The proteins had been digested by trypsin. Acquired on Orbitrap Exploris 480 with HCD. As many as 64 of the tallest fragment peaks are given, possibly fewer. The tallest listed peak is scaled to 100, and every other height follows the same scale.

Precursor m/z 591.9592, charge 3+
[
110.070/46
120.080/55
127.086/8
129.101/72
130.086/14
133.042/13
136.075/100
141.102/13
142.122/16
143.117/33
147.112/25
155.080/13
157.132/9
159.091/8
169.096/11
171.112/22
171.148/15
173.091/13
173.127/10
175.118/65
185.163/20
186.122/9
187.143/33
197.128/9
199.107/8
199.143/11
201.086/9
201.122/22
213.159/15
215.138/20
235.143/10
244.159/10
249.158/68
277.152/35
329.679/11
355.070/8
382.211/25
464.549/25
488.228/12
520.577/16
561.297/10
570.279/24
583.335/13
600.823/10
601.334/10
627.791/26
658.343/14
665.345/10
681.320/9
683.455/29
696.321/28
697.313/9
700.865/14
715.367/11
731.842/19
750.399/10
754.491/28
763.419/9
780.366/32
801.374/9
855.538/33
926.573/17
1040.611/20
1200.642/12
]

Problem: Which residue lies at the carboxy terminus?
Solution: Arginine, symbol R.

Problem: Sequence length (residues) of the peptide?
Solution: Peptide length = 15 residues.

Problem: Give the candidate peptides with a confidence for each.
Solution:
  ITPAHDFNDFEVGRR | 99%

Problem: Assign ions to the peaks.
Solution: 110.070 = immonium H, 120.080 = immonium F, 175.118 = y1+, 187.143 = a2+, 197.128 = b2-H2O+, 215.138 = b2+, 244.159 = y4++, 382.211 = y6++, 488.228 = y8-NH3++, 520.577 = y13+++, 570.279 = y9++, 627.791 = y10++, 696.321 = y11++, 731.842 = y12++, 763.419 = y6+, 780.366 = y13++